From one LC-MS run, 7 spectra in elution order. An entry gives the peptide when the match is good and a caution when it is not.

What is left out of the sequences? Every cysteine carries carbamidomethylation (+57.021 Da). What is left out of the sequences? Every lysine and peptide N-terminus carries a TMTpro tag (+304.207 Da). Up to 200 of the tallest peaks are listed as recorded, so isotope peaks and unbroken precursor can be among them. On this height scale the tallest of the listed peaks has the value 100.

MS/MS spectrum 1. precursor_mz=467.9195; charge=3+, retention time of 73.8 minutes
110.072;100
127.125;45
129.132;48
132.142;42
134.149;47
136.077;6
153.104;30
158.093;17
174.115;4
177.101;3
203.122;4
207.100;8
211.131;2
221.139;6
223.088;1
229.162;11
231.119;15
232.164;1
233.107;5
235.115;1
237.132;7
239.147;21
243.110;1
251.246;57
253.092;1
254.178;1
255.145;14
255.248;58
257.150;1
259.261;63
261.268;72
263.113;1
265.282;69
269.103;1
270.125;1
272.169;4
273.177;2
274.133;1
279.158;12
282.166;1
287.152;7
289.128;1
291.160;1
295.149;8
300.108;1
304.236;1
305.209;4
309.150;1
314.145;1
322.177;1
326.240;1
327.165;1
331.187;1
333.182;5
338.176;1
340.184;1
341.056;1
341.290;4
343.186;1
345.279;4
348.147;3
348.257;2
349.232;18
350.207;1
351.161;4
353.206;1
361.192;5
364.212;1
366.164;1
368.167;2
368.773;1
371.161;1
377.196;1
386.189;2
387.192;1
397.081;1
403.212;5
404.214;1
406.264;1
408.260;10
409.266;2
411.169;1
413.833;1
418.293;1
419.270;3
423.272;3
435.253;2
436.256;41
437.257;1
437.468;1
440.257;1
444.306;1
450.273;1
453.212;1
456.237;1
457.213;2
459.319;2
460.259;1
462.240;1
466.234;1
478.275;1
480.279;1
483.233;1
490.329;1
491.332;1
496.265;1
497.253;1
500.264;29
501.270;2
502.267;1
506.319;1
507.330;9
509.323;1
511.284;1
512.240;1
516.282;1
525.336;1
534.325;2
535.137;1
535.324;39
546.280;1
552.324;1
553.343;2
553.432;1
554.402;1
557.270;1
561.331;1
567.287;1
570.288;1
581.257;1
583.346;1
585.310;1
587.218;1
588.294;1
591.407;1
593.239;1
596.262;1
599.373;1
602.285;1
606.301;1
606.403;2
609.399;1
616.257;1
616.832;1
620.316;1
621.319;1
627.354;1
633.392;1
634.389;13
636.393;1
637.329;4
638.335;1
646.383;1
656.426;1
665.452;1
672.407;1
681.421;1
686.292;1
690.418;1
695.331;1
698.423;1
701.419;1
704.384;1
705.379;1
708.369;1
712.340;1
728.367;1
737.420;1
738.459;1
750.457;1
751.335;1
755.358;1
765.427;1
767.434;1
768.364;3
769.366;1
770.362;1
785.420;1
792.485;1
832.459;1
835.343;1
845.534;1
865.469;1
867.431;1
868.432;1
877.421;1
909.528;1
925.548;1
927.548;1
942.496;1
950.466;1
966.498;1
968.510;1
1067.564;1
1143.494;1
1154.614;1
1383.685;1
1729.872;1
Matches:
1. MVVMHPMPR	99%
Mass error: -3.5 ppm | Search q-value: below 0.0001
Fragment matches: H immonium at 110.07, tag reporter at 127.13, tag reporter at 129.13, tag reporter at 132.14, tag reporter at 134.15, y(1)-17 at 158.09, y(2)-17 at 255.15, y(2) at 272.17, y(3)-17 at 386.19, y(3) at 403.21, y(3) isotope at 404.21, a(1) at 408.26, a(1) isotope at 409.27, b(1) at 436.26, b(1) isotope at 437.26, prec-17^3 at 462.24, y(4)-17 at 483.23, y(4) at 500.26, y(4) isotope at 501.27, a(2) at 507.33, b(2) at 535.32, a(3) at 606.40, b(3) at 634.39, y(5) at 637.33, y(5) isotope at 638.34, y(6)-17 at 751.34, b(4) at 765.43, y(6) at 768.36, y(6) isotope at 769.37, y(7) at 867.43, y(7) isotope at 868.43, y(8) at 966.50

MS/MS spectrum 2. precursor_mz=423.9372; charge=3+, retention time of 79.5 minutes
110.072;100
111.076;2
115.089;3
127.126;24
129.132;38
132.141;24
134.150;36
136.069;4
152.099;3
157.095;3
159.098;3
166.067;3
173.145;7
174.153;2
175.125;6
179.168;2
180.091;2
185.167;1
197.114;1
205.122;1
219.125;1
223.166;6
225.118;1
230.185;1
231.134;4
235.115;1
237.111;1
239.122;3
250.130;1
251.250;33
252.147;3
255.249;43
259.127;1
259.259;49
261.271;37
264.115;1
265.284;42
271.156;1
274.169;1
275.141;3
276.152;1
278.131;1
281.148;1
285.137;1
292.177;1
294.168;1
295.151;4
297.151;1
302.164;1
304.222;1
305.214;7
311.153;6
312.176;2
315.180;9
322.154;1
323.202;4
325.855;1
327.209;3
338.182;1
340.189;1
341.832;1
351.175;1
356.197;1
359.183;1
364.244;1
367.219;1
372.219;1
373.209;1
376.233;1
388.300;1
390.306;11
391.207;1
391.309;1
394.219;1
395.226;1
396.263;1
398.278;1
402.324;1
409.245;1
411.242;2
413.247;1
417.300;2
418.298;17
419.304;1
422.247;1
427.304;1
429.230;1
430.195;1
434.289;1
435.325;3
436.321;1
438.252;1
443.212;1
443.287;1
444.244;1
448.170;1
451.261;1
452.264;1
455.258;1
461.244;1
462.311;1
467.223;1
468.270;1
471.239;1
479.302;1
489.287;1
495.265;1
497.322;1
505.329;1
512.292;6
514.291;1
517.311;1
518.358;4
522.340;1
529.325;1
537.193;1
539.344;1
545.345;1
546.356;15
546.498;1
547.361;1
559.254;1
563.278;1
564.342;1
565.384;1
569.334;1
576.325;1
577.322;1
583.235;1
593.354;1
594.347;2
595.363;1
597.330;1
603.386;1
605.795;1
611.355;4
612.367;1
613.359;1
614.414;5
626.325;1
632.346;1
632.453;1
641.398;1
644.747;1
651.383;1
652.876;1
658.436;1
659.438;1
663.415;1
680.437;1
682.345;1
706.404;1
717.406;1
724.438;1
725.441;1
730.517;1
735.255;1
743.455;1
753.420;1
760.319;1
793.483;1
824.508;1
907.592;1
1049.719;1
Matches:
1. LQLVTVHR	99%
Mass error: +0.6 ppm | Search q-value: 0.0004
Fragment matches: H immonium at 110.07, H immonium isotope at 111.08, tag reporter at 127.13, tag reporter at 129.13, tag reporter at 132.14, tag reporter at 134.15, y(2)-18 at 294.17, y(2)-17 at 295.15, intact tag at 305.21, y(2) at 312.18, internal TVH at 338.18, a(1) at 390.31, a(1) isotope at 391.31, y(3)-17 at 394.22, y(3) at 411.24, b(1) at 418.30, b(1) isotope at 419.30, y(4)-17 at 495.27, y(4) at 512.29, a(2) at 518.36, b(2)-17 at 529.33, b(7)-18^2 at 539.34, b(2) at 546.36, b(2) isotope at 547.36, y(5)-18 at 593.35, y(5) at 611.36, b(3) at 659.44, y(6) at 724.44, y(6) isotope at 725.44

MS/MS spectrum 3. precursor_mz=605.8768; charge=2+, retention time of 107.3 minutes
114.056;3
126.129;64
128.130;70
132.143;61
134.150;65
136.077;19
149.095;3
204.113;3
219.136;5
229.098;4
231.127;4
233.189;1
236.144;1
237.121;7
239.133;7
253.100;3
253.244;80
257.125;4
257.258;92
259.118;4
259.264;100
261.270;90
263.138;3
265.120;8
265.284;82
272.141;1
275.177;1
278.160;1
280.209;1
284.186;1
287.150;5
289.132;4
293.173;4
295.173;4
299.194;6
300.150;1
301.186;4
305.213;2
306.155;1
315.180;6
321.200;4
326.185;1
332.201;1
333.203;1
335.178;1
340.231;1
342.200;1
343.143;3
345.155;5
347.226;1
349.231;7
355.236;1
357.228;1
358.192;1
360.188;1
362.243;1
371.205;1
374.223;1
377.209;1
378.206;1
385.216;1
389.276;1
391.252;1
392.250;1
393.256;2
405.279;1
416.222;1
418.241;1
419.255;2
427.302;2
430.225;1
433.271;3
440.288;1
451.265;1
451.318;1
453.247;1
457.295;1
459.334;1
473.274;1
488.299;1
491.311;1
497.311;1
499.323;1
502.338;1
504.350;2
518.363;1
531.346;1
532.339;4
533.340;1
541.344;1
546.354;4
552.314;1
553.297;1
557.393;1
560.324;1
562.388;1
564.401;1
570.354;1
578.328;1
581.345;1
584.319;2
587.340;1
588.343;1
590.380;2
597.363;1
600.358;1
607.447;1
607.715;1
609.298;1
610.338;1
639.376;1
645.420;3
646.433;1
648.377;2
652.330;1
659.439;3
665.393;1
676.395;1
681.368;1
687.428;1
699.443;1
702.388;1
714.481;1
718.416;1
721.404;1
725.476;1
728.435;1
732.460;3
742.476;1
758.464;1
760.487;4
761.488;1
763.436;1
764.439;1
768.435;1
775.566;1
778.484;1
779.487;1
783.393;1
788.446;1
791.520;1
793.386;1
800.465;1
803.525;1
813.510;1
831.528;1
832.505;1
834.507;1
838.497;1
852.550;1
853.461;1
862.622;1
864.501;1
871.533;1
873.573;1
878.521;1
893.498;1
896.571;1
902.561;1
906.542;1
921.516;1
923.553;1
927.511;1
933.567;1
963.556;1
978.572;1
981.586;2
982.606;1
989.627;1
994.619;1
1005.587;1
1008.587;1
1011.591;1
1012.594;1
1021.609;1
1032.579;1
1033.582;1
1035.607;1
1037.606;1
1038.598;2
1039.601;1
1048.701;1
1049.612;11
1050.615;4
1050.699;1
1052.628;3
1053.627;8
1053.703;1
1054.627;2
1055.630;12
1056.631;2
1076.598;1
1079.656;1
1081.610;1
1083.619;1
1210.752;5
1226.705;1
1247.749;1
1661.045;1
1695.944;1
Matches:
1. QLLTYIR	90%
Mass error: -1.3 ppm | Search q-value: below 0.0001
Fragment matches: tag reporter at 126.13, tag reporter at 128.13, tag reporter at 132.14, tag reporter at 134.15, Y immonium at 136.08, intact tag at 305.21, a(1) at 405.28, b(1) at 433.27, y(3) at 451.27, a(2) at 518.36, b(2) at 546.35, y(4) at 552.31, prec-17^2 at 597.36, b(3) at 659.44, y(5) at 665.39, b(4)-18 at 742.48, b(4) at 760.49, b(4) isotope at 761.49, y(6) at 778.48, y(6) isotope at 779.49, b(5) at 923.55, prec at 1210.75

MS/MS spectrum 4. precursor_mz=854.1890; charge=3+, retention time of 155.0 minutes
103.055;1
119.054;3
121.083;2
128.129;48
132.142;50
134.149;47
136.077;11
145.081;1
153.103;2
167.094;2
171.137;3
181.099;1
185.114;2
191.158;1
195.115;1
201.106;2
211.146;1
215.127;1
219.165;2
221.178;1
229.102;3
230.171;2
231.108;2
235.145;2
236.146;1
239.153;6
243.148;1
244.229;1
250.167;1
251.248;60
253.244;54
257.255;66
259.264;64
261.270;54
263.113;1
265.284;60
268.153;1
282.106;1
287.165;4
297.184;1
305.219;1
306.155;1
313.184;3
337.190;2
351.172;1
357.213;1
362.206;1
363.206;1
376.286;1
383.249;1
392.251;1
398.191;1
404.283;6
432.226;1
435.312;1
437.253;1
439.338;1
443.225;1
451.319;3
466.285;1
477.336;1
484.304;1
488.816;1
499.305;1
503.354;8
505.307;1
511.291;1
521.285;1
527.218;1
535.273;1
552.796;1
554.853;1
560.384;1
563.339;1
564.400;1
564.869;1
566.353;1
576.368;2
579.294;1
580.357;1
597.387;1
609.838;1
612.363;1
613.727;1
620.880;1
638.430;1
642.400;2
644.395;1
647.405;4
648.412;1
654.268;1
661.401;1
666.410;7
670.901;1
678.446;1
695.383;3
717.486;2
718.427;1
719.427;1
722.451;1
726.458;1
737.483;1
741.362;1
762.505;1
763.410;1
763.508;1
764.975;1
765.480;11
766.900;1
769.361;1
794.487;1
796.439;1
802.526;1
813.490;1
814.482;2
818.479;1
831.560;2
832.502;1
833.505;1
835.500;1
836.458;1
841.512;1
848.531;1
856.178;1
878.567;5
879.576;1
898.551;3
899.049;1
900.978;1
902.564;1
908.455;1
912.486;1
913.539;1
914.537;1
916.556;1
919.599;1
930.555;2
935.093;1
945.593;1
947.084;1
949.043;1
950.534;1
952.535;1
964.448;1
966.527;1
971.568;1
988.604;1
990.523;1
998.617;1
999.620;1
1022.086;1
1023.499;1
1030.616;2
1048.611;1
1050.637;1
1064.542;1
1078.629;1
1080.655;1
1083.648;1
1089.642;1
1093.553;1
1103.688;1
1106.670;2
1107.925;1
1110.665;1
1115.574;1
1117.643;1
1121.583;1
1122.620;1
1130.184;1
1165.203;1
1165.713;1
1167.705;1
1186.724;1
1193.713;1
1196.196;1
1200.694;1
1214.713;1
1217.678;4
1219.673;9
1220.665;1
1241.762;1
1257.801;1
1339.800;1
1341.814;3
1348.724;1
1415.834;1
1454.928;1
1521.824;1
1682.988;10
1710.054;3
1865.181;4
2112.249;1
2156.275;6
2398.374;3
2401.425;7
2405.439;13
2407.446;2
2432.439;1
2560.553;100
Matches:
1. VVYVLPMLTIKEDK	90%
Mass error: -3.1 ppm | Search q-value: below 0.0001
Fragment matches: tag reporter at 128.13, tag reporter at 132.14, tag reporter at 134.15, Y immonium at 136.08, a(1) at 376.29, b(1) at 404.28, y(1) at 451.32, b(2) at 503.35, y(2) at 566.35, y(5)^2 at 620.88, a(3) at 638.43, b(3) at 666.41, y(3) at 695.38, a(4) at 737.48, b(4) at 765.48, prec-17^3 at 848.53, b(5) at 878.57, b(5) isotope at 879.58, y(10)^2 at 898.55, y(10)^2 isotope at 899.05, b(7) at 1106.67, y(4)-17 at 1110.67, y(6) at 1341.81, y(7) at 1454.93, y(9) at 1682.99, prec at 2560.55

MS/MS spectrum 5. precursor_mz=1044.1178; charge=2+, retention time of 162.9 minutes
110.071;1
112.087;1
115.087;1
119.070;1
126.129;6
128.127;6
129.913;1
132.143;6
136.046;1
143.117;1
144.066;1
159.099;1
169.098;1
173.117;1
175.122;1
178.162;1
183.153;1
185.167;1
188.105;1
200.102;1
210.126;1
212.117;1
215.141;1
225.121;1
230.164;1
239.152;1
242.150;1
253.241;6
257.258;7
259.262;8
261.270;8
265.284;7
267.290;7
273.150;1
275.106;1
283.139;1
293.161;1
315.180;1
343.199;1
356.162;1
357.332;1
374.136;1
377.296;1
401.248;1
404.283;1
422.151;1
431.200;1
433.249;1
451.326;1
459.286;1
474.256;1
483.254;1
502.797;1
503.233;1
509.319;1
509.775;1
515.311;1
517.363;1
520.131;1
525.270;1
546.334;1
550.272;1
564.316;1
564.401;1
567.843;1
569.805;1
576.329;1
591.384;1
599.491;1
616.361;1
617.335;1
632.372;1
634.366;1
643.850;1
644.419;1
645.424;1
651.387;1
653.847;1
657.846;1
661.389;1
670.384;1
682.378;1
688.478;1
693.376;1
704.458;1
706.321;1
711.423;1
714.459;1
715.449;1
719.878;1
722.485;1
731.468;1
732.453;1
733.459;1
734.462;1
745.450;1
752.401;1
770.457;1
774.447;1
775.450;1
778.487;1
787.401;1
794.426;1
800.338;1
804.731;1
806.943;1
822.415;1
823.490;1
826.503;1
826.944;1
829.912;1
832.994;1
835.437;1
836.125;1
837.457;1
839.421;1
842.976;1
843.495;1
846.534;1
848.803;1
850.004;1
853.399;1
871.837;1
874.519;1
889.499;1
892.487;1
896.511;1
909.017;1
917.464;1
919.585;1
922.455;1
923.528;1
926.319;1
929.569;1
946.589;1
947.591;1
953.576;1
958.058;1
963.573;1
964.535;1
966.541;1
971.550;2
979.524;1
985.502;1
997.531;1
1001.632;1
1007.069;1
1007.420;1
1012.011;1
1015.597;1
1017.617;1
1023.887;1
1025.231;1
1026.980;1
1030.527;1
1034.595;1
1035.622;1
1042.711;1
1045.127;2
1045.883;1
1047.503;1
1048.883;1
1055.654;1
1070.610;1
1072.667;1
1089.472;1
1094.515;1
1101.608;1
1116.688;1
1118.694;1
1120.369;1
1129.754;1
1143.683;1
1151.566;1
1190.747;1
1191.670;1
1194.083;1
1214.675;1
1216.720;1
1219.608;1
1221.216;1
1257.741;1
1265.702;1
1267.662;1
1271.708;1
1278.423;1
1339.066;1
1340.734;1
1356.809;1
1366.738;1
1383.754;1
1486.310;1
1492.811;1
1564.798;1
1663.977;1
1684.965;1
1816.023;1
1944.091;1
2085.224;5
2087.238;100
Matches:
1. VLQSLTAVPELGSLTVR	60%
2. another sequence or form	40%
Fragment matches: R-17 immonium at 112.09, tag reporter at 126.13, tag reporter at 128.13, tag reporter at 132.14, y(1) at 175.12, b(1) at 404.28, b(2) at 517.36, y(6) at 632.37, b(3) at 645.42, a(4) at 704.46, b(4)-18 at 714.46, b(4) at 732.45, b(4) isotope at 733.46, b(4) 2nd isotope at 734.46, y(7) at 745.45, b(6)-17 at 929.57, b(6) at 946.59, b(6) isotope at 947.59, y(9) at 971.55, b(7) at 1017.62, prec-17^2 at 1035.62, y(10) at 1070.61, b(8) at 1116.69, prec at 2087.24

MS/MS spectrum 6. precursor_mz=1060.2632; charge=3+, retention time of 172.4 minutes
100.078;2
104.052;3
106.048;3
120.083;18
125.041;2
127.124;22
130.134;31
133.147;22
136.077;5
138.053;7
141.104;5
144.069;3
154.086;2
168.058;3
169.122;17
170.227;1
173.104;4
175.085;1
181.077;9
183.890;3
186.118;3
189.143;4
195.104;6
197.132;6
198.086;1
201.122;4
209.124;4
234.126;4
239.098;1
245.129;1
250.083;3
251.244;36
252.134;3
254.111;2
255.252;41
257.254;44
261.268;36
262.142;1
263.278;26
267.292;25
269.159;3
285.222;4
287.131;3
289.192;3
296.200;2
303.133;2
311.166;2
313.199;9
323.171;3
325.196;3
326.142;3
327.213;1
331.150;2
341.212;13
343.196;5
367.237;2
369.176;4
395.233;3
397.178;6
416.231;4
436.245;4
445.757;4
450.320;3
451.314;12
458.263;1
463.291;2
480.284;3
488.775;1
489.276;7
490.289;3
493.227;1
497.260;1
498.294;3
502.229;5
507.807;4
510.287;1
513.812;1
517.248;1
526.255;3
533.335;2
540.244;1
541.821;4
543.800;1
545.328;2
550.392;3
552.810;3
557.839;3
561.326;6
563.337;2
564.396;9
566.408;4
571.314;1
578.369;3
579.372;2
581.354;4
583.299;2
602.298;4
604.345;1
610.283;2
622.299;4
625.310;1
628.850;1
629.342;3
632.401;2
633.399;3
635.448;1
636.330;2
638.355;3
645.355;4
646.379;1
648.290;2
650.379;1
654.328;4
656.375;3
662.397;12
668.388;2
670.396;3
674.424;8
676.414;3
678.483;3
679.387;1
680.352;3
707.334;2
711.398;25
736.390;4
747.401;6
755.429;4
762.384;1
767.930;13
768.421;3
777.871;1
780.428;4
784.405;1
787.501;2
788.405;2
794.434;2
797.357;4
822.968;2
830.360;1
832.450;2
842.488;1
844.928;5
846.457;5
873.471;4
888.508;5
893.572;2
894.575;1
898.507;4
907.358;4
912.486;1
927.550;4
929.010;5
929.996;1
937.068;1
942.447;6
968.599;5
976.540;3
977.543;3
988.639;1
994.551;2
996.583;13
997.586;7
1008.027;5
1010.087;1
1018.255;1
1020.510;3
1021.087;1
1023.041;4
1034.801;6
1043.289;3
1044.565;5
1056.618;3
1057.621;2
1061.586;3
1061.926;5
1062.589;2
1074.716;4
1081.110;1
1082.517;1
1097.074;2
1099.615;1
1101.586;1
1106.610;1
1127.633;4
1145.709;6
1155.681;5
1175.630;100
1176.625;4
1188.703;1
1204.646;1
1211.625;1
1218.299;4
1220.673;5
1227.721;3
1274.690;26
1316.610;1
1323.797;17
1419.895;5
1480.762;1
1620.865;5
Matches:
1. GAGALSQSQAVFLSSFPAVYSELLK	90%
Mass error: +3.4 ppm | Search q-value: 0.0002
Fragment matches: F immonium at 120.08, tag reporter at 127.12, tag reporter at 130.13, tag reporter at 133.15, Y immonium at 136.08, internal SQA at 287.13, y(1) at 451.31, b(3) at 490.29, internal YSEL at 493.23, a(4) at 533.34, b(4) at 561.33, y(2) at 564.40, y(9)^2 at 662.40, b(5) at 674.42, y(12)^2 at 822.97, y(5) at 893.57, y(5) isotope at 894.58, b(8) at 976.54, b(8) isotope at 977.54, y(6) at 1056.62, y(6) isotope at 1057.62, y(7) at 1155.68, b(10) at 1175.63, b(10) isotope at 1176.63, b(11) at 1274.69, y(9) at 1323.80

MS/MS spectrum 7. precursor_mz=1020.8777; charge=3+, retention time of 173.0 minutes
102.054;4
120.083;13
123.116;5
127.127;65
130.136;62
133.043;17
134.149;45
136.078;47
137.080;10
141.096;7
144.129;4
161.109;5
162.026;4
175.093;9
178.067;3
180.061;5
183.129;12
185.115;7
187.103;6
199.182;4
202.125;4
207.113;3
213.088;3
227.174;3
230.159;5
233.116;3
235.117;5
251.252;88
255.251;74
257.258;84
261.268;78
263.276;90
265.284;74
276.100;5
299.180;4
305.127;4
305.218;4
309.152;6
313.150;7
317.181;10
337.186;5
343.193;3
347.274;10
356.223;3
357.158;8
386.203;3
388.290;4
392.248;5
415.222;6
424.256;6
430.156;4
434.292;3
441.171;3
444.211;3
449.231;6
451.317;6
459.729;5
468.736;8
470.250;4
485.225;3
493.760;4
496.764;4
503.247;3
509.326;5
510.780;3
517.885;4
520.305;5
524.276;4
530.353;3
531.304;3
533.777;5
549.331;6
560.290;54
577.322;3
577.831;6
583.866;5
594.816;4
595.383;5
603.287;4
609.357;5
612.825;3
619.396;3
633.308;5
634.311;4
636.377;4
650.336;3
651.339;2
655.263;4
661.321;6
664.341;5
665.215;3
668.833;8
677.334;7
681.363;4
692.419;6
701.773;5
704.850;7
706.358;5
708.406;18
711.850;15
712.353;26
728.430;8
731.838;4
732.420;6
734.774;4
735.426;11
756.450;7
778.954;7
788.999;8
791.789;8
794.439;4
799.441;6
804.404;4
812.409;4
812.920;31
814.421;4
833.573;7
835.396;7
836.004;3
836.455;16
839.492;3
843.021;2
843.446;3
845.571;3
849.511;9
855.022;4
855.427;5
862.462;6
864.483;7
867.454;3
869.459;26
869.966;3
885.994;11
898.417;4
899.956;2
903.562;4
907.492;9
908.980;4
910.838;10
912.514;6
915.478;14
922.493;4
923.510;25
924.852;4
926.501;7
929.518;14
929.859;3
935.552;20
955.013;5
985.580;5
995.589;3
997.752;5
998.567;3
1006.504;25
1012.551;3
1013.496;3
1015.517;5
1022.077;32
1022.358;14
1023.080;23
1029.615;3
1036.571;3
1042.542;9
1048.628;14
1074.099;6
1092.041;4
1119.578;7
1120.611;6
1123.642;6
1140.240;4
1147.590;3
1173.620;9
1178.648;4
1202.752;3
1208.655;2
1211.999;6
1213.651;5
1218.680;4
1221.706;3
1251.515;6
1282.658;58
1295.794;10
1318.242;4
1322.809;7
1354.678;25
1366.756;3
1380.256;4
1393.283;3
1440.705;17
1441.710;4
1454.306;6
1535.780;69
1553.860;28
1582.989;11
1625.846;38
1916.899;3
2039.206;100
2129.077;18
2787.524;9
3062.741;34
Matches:
1. SQGPTCALYASLALLSSLSQKPC	90%
Mass error: -5.5 ppm | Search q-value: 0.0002
Fragment matches: tag reporter at 127.13, tag reporter at 130.14, C(cam) immonium at 133.04, tag reporter at 134.15, Y immonium at 136.08, Y immonium isotope at 137.08, y(2) at 276.10, b(1) at 392.25, b(2) at 520.31, a(3) at 549.33, b(3)-17 at 560.29, b(3) at 577.32, y(3) at 708.41, y(4) at 836.46, y(5) at 923.51, b(7) at 1006.50, y(6) at 1036.57, b(8) at 1119.58, b(9) at 1282.66, b(21)^2 at 1393.28, b(11) at 1440.71, b(11) isotope at 1441.71, b(12)-18 at 1535.78

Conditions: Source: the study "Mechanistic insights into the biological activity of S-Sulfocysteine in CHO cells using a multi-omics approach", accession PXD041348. The sample derives from Cricetulus griseus. Conditions of this sample: run type: fraction series; strain: CHO-K1 GS; material: cells; extract: tryptic peptides, high pH reversed-phase fraction; fraction: fraction 4. Digested with trypsin. Measured on timsTOF Pro.